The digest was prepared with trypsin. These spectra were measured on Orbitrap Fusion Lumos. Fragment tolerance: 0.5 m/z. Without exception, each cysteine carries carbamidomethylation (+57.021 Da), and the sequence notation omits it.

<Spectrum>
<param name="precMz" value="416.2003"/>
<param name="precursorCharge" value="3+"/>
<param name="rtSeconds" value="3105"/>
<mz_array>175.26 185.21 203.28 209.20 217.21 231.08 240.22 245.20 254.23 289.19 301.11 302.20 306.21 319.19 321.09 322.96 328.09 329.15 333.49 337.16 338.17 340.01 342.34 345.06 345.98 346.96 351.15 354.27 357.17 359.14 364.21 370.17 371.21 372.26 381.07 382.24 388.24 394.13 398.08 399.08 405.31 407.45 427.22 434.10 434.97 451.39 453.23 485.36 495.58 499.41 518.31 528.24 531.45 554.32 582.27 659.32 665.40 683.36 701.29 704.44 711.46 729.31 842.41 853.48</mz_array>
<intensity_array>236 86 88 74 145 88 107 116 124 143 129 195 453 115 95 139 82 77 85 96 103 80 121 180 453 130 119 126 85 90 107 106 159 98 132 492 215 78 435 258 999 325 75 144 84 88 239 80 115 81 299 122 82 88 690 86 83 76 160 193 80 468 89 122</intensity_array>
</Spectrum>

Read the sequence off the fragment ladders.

With a charge of 3+, the precursor at m/z 416.2003 amounts to 1245.579 Da as a neutral molecule.

y series, read from the C-terminus, beginning at water plus a proton (19.018):
y1 175.26: +156.24 = R
y2 306.21: +130.95 = M
y3 405.31: +99.10 = V
y4 518.31: +113.00 = L/I
y5 665.40: +147.09 = F
Last y -> MH+ (whole peptide): 581.19 = an unresolved gap

Start at 1.007 (a proton) and follow the b series from the N-terminus:
b2 245.20: +244.19 = a gap, perhaps D + E, or F + P, or L/I + M, or M(+15.99) + P
b3 382.24: +137.04 = H
b4 453.23: +70.99 = A
b5 582.27: +129.04 = E
b6 729.31: +147.04 = F
b7 842.41: +113.10 = L/I
The gap from the last b ion to the whole peptide (MH+, less water) is 386.17, which corresponds to an unresolved gap

These steps get as far as [gap 244.19]HAEFLVMR, leaving the gaps open. Mass does not tell L from I, so L stands for either.

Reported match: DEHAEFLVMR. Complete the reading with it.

Gap 244.19 -> DE (244.070)
Calculated mass 1245.581 Da; observed 1245.579 Da.

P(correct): 99%
Peak identities: 405.31 y3, 582.27 b5, 382.24 b3, 729.31 b6, 306.21 y2, 398.08 y6(2+), 518.31 y4, 453.23 b4, 175.26 y1, 388.24 y3-NH3, 289.19 y2-NH3, 245.20 b2, 364.21 b3-H2O, 842.41 b7, 203.28 y3(2+), 333.49 y5(2+), 665.40 y5, 711.46 b6-H2O